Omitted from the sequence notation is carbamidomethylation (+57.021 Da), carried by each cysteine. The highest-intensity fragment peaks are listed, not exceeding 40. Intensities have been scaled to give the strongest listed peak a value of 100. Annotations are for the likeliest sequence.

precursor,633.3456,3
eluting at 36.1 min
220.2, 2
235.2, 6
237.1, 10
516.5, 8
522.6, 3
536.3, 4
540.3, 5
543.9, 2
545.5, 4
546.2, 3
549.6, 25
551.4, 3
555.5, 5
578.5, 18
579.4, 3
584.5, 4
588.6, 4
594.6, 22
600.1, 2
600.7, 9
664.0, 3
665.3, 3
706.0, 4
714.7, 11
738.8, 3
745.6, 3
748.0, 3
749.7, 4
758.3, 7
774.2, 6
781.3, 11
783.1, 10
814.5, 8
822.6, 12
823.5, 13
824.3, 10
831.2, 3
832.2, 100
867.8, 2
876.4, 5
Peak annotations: y(2) at 235.2 | y(6) at 665.3 | y(13)++ at 745.6 | y(14)++ at 781.3 | y(16)+++ at 600.7 | b(2) at 237.1 | b(14)++ at 783.1 | y(15)-H2O++ at 822.6 | y(16)-H2O+++ at 594.6 | b(15)-H2O++ at 823.5
Putative peptide: VHTAVAKNKRQPYAVSE
P(correct): 99%
PTMs: none | Formula: C83H136N26O25 | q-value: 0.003 | Neutral mass: 1897.015 Da

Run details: The biological material was derived from Schizosaccharomyces pombe OY26. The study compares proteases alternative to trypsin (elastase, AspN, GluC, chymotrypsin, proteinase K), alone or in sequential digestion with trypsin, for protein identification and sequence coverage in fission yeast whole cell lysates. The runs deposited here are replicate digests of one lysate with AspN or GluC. Protease for the digest: Glu-C. Precursors were fragmented using CID; instrument: LTQ Orbitrap Elite. Fragments were measured at unit resolution, so match them within 0.5 m/z.